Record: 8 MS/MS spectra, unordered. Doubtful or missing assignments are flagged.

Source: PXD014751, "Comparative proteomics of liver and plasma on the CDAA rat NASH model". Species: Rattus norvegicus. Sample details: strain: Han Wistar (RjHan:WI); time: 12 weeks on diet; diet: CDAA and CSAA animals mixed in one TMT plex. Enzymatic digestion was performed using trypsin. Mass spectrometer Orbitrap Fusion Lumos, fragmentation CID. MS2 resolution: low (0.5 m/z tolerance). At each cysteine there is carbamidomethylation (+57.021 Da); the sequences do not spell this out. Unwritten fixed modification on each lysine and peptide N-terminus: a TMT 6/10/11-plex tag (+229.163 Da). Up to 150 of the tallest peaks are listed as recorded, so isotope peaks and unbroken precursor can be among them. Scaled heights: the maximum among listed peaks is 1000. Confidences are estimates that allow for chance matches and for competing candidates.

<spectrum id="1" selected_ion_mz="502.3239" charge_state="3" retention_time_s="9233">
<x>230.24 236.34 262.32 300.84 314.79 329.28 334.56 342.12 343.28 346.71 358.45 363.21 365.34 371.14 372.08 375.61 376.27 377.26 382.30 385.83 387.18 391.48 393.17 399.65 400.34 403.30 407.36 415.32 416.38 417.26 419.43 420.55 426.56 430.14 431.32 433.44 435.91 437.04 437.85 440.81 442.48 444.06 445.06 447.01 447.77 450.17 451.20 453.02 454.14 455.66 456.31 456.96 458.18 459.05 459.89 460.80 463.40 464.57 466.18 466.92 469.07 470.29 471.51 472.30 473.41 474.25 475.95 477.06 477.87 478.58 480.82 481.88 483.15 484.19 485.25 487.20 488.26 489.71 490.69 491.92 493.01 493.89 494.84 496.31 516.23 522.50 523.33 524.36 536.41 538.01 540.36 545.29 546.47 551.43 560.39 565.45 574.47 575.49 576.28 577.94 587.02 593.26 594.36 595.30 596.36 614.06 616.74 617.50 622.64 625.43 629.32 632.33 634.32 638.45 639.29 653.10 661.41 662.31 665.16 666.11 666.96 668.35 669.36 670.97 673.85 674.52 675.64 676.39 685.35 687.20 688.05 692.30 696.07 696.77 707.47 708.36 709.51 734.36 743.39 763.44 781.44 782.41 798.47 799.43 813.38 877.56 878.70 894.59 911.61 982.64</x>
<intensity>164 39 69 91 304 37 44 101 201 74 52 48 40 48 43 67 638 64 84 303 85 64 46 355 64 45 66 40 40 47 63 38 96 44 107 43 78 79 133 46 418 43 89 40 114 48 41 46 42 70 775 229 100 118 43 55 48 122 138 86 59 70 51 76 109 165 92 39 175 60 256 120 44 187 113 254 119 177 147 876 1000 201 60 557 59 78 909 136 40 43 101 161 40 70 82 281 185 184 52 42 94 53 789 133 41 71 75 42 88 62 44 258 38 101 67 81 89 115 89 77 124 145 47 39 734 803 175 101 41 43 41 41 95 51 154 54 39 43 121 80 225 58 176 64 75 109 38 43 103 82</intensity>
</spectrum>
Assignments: b3²⁺ at 314.79 | b4²⁺ at 343.28 | y1 at 376.27 | y1 M+1 at 377.26 | b5²⁺ at 399.65 | b6²⁺ at 456.31 | b7²⁺ at 491.92 | parent-H2O³⁺ at 496.31 | y2 at 523.33 | y2 M+1 at 524.36 | y8²⁺ at 560.39 | b8²⁺ at 565.45 | y3 at 594.36 | y3 M+1 at 595.30 | b4 at 685.35 | y4 at 707.47 | y4 M+1 at 708.36 | b5 at 798.47 | b5 M+1 at 799.43 | y6 at 877.56 | y6 M+1 at 878.70 | b6 at 911.61 | b7 at 982.64
Call: RLEGLLAFK
ID confidence: 99%

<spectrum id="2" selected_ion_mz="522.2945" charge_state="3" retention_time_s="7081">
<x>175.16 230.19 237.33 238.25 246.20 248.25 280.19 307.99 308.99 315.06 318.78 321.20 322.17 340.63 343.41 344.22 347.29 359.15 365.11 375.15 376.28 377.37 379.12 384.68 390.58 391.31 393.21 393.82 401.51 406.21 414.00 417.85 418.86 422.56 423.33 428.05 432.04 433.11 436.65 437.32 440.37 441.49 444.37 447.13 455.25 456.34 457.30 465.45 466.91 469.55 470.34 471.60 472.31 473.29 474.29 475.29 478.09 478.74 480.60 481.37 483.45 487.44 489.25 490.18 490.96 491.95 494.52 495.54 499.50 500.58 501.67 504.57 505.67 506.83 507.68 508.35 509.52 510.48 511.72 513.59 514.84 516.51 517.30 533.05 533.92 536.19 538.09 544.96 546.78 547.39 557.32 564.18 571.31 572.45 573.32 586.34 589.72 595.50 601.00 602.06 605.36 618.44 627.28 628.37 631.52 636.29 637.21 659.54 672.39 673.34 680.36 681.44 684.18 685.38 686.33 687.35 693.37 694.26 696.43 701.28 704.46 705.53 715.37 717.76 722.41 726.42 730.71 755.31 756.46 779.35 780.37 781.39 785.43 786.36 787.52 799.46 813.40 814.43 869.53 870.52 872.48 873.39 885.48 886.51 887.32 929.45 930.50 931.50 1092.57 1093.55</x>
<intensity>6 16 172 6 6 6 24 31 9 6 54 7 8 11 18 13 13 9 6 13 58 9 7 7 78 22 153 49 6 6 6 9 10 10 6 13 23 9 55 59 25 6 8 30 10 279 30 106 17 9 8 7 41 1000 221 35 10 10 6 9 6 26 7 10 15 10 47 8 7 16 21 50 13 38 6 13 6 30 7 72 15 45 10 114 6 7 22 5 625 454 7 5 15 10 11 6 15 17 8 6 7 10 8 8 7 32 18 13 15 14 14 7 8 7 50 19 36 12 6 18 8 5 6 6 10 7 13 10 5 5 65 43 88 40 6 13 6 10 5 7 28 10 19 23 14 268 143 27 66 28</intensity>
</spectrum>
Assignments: y2²⁺ at 237.33 | y3²⁺ at 318.78 | y1 at 376.28 | y1 M+1 at 377.37 | b6²⁺ at 393.21 | b7²⁺ at 436.65 | y6²⁺ at 440.37 | b8-H2O²⁺ or y2-NH3 at 456.34 | b8²⁺ at 465.45 | y2 at 473.29 | y2 M+1 at 474.29 | b9²⁺ at 546.78 | y3 at 636.29 | b5 at 686.33 | b5 M+1 at 687.35 | y4 at 693.37 | y4 M+1 at 694.26 | y5 at 780.37 | b6 at 785.43 | b6 M+1 at 786.36 | b7 at 872.48 | b7 M+1 at 873.39 | b8 at 929.45 | b8 M+1 at 930.50 | b9 at 1092.57 | b9 M+1 at 1093.55
Call: GGN[Deamidated]NLVSGYPK
ID confidence: 55%
Not ruled out: GGNN[Deamidated]LVSGYPK (prob. 40%)

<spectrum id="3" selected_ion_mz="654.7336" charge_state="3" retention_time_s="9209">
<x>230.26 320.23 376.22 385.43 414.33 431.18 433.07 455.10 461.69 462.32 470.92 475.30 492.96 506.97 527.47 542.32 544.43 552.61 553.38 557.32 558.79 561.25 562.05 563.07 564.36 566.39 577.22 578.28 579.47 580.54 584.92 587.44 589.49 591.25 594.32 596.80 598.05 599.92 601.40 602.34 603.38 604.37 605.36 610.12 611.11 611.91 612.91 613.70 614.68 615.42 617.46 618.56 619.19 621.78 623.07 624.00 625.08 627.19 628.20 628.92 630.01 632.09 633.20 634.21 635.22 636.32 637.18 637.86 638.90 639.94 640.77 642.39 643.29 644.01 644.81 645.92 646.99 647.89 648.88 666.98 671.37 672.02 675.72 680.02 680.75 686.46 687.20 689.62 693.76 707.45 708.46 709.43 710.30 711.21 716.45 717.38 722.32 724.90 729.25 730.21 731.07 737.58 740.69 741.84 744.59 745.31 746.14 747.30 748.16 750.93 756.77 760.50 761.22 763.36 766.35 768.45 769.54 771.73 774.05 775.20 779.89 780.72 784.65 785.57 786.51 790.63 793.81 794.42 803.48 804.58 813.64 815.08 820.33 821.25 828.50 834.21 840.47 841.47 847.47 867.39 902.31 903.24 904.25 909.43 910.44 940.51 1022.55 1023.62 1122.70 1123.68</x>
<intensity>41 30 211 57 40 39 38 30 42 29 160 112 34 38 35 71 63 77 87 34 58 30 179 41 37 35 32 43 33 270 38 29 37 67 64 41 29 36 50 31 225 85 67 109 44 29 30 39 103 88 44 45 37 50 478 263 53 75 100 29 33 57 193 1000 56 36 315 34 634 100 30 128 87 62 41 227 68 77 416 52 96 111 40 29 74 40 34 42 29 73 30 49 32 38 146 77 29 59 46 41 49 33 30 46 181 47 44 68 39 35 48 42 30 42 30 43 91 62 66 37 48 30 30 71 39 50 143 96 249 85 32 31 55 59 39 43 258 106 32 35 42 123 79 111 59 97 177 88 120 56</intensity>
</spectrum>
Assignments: y1 at 376.22 | b2 at 414.33 | y6²⁺ at 470.92 | y2 at 475.30 | b3 at 542.32 | y8²⁺ at 562.05 | b9²⁺ at 580.54 | y3 at 603.38 | y3 M+1 at 604.37 | parent-H2O³⁺ at 648.88 | b11-H2O²⁺ at 671.37 | y4 at 716.45 | y4 M+1 at 717.38 | b12²⁺ at 744.59 | b5 at 769.54 | b13²⁺ at 793.81 | y5 at 803.48 | y5 M+1 at 804.58 | b6 at 840.47 | b6 M+1 at 841.47 | b7 at 909.43 | b7 M+1 at 910.44 | y6 at 940.51 | b8 at 1022.55 | b8 M+1 at 1023.62 | y8 at 1122.70 | y8 M+1 at 1123.68
Call: AIQNLAS[Dehydrated]IHSLQVK
ID confidence: 85%

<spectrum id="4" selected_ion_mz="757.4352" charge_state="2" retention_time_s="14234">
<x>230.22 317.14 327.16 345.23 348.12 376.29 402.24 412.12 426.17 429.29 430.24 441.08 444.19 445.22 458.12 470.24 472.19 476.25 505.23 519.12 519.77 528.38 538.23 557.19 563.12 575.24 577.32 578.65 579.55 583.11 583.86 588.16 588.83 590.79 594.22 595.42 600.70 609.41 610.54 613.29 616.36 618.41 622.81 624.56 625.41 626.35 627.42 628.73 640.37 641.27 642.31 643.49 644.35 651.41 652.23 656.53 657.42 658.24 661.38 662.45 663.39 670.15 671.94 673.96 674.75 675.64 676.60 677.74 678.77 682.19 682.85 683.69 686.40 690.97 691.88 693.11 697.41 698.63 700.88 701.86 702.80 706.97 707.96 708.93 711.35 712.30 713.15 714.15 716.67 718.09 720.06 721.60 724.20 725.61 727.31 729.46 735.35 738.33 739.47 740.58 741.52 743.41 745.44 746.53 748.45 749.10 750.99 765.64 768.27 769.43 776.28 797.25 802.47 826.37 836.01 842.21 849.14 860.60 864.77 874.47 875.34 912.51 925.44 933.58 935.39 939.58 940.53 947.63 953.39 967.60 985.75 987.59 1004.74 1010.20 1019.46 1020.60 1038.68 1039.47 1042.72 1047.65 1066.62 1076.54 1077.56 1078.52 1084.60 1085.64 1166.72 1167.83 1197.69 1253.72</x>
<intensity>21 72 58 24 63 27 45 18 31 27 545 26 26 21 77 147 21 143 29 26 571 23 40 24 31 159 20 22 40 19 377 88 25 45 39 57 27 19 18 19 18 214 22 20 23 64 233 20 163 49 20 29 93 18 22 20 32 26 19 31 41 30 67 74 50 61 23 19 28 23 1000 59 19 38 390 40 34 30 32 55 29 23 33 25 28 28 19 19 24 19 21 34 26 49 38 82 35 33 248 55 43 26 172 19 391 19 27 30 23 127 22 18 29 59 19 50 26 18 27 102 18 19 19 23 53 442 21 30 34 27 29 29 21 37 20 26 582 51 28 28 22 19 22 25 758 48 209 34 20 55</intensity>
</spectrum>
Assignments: b1 at 317.14 | y3 at 348.12 | b2 at 430.24 | y4 at 476.25 | y5 at 575.24 | b4 at 640.37 | b4 M+1 at 641.27 | y7 at 745.44 | y7 M+1 at 746.53 | parent-H2O²⁺ at 748.45 | b5 at 769.43 | y8 at 874.47 | y8 M+1 at 875.34 | b7 at 939.58 | b7 M+1 at 940.53 | y9 at 987.59 | b8-H2O at 1020.60 | b8 at 1038.68 | y10-H2O at 1066.62 | y10 at 1084.60 | y10 M+1 at 1085.64 | b9 at 1166.72 | b9 M+1 at 1167.83 | y11 at 1197.69 | b10 at 1253.72
Call: SIPLEGLVQSEL
ID confidence: 99%

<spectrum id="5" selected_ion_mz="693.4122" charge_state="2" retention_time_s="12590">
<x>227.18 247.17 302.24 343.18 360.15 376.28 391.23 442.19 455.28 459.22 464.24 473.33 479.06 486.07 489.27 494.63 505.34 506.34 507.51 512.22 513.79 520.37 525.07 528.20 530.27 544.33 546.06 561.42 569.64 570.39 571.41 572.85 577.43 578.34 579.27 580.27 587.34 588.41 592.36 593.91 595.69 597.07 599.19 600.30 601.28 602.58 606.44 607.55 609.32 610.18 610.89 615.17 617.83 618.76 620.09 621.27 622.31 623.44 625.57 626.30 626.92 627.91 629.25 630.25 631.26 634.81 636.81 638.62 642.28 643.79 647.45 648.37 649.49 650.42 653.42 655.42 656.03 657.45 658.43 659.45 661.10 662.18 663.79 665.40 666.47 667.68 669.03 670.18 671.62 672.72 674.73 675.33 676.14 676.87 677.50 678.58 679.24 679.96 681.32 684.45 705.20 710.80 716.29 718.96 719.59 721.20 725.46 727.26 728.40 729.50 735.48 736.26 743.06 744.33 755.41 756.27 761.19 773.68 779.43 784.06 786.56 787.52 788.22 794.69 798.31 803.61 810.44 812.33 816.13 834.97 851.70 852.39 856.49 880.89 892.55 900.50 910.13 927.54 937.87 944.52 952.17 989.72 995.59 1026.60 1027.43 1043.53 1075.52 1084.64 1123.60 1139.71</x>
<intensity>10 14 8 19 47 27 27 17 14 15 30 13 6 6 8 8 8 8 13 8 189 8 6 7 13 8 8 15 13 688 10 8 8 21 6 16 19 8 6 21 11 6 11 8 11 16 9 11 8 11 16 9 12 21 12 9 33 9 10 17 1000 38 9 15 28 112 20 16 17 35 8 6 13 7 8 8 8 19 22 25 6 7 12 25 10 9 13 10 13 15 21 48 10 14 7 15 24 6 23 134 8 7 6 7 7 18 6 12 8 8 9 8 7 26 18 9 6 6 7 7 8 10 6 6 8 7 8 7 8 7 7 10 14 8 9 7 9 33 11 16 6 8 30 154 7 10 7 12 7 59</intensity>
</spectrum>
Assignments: y3 at 360.15 | y6 at 631.26 | b5 at 684.45 | b8 at 927.54 | b9 at 1026.60 | b9 M+1 at 1027.43 | b10 at 1139.71
Call: LVGQGATAVLLD
ID confidence: 99%

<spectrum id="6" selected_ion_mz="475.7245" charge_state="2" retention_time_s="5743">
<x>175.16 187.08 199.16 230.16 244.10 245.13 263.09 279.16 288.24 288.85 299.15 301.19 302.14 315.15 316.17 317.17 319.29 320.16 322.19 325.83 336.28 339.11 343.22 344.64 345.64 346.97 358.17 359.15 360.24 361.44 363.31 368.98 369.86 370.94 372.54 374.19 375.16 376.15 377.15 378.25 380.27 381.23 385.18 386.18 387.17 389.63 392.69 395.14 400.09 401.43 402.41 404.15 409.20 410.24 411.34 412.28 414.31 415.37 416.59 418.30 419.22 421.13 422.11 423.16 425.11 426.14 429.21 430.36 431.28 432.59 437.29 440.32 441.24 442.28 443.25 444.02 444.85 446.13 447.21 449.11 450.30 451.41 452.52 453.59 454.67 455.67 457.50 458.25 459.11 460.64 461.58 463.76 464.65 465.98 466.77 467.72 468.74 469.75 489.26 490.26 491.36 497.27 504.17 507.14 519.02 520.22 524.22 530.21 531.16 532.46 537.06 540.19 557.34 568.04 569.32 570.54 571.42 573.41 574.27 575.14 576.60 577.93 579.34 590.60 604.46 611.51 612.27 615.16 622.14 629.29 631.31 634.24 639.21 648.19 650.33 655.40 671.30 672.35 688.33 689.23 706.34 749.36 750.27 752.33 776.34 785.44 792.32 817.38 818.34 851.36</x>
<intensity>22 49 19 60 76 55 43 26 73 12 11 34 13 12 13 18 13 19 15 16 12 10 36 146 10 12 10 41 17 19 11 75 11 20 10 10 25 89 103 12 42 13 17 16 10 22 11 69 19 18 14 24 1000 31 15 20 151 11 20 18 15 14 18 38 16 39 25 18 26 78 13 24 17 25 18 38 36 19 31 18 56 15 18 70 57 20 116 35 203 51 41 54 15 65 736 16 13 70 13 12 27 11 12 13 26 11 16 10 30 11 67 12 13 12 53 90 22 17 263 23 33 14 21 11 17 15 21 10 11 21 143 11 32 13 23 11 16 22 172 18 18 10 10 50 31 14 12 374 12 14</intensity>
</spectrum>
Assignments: y2 at 263.09 | b1 at 301.19 | y4-H2O at 359.15 | y4 at 377.15 | y4 M+1 at 378.25 | b2 at 414.31 | b2 M+1 at 415.37 | parent-H2O²⁺ at 466.77 | y5 at 537.06 | b3 at 574.27 | b3 M+1 at 575.14 | b4 at 631.31 | b5 at 688.33 | b5 M+1 at 689.23 | b6 at 817.38 | b6 M+1 at 818.34
Call: ALCGGED
ID confidence: 99%

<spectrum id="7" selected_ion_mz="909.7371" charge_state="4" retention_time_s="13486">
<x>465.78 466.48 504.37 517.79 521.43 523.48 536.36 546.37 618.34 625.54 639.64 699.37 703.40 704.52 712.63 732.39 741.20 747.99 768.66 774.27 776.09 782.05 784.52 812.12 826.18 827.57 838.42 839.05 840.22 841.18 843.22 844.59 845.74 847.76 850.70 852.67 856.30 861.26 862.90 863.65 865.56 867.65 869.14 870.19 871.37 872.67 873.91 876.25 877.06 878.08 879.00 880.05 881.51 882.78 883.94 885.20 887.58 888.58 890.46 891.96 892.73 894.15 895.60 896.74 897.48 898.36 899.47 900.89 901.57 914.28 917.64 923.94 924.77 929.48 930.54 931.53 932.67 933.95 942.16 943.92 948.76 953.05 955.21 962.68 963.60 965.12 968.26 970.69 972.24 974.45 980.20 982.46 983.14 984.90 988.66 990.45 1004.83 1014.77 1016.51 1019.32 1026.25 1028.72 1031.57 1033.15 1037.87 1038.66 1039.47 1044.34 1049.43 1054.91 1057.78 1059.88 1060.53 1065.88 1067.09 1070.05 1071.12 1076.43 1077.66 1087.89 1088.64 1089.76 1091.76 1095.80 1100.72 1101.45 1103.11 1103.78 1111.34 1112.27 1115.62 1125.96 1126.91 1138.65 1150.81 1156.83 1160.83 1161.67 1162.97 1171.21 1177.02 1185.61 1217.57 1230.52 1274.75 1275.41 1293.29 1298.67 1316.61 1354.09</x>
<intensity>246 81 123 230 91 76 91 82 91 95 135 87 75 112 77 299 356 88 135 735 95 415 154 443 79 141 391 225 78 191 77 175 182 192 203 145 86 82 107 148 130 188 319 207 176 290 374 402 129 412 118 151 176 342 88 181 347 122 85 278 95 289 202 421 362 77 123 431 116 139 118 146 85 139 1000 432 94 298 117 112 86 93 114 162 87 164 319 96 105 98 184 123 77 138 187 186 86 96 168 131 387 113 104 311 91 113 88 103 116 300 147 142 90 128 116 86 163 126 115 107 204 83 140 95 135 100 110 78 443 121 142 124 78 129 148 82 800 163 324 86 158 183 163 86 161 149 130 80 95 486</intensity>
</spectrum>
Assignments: y2 at 504.37 | y4 at 704.52 | b14²⁺ at 782.05 | b15²⁺ at 838.42 | b16²⁺ or y15²⁺ at 895.60 | y16²⁺ or b17²⁺ at 923.94 | y6 at 930.54 | y6 M+1 at 931.53 | b19²⁺ at 1026.25 | y7 at 1031.57 | y8 at 1088.64 | y8 M+1 at 1089.76 | b10 at 1091.76 | b21²⁺ at 1111.34 | b22²⁺ at 1160.83 | b24²⁺ at 1274.75 | y10-H2O at 1298.67 | y10 at 1316.61 | b26²⁺ at 1354.09
Call: VALHNGGGVGWGEVINGGFGLVLDGTPEAEQK
ID confidence: 99%

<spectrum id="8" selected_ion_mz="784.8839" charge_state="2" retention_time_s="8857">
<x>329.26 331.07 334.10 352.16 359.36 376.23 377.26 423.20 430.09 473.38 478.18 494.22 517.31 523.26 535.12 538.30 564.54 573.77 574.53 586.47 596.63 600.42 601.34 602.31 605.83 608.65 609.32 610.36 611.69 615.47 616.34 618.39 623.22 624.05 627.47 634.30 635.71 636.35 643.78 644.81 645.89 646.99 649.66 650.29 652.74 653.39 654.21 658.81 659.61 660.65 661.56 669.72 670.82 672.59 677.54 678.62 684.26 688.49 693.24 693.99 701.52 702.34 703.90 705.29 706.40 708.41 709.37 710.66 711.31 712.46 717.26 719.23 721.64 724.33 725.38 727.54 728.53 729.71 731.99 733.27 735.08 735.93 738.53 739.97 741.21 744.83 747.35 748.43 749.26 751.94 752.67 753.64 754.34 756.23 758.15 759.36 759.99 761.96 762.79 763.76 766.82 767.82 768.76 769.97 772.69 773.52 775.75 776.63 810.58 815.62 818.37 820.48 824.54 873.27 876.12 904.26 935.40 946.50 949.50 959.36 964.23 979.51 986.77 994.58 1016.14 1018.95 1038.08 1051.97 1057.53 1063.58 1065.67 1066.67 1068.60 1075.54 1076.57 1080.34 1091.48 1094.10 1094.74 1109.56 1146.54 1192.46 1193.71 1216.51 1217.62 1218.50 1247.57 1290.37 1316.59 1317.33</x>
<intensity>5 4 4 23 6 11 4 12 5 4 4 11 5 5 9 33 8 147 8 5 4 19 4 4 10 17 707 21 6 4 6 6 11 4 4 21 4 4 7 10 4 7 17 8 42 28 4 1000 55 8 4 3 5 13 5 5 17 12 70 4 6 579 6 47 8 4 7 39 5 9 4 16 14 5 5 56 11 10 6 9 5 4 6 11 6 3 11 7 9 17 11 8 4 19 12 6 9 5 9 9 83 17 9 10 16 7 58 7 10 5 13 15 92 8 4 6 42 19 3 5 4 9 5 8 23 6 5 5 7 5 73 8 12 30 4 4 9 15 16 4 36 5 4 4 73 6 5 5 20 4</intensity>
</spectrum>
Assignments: y3 at 352.16 | b8 at 1075.54 | b8 M+1 at 1076.57 | b9 at 1146.54 | b10 at 1217.62 | b10 M+1 at 1218.50
Call: EASTEAQEAAVSF
ID confidence: 90%